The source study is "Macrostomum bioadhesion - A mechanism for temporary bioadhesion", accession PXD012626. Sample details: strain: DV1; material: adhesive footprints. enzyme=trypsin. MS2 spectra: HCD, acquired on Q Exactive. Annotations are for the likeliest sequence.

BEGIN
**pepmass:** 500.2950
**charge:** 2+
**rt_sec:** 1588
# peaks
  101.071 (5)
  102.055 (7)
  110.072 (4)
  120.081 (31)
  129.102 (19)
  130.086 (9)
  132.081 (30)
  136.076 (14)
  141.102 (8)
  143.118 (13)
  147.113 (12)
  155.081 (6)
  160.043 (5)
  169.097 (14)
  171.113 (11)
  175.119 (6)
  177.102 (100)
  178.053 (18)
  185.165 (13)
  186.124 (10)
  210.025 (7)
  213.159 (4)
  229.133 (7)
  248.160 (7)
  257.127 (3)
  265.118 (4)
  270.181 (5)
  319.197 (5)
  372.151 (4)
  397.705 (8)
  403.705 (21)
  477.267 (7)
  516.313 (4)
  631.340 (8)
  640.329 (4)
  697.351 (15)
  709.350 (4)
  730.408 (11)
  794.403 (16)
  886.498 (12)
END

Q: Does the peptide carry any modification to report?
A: No, none to report.

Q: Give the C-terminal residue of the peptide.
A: Lysine, i.e. K.

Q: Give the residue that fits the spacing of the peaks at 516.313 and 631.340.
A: Gap 115.027: aspartate (D), residue mass 115.027.

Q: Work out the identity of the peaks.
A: 147.113 y1+, 516.313 y4+, 631.340 y5+, 730.408 y6+, 886.498 y8+, 171.113 b2+, 270.181 b3+, 129.102 y1-H2O+, 130.086 y1-NH3+, 143.118 a2+, 101.071 Imm-Q

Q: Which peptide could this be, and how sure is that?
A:
  IGVVDQQIK, 0.99

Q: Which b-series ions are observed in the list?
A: b2 and b3.